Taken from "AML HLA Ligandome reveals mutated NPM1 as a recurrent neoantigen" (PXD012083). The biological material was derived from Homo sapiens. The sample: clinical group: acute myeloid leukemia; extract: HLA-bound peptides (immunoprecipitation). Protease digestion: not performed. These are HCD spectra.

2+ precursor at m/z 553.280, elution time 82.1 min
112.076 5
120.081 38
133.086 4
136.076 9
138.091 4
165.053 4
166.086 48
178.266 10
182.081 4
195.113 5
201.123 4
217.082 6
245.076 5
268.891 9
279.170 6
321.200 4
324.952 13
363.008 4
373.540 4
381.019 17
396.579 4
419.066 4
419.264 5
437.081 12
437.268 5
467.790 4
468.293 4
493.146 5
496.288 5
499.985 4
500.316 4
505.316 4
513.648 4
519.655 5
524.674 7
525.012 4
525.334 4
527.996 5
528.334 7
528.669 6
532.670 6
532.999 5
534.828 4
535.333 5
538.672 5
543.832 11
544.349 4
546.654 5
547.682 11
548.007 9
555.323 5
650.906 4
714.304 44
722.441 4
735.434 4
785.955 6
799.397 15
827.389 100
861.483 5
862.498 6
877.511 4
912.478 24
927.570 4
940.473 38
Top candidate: DESRPELIF
Estimated probability: 0.95
Close rivals: none found
Formula: C49H76N12O17 | Calculated mass: 1104.5451 Da | Intensity explained: 53% | From protein: Autophagy-related protein 2 homolog B (ATG2B, Q96BY7) | Protein positions: 499-507 | Taxon: Homo sapiens | Neutral mass: 1104.545 Da | Stretches of unproven order: D1-E2, S3-E6
Peak assignments: 166.09: y1 +F, 279.17: y2 +I, 861.48: y7, 245.08: b2 +DE, 714.30: b6, 827.39: b7 +L, 940.47: b8 +I, 217.08: a2, 799.40: a7, 912.48: a8, 496.29: internal-RPEL, 120.08: imm(F)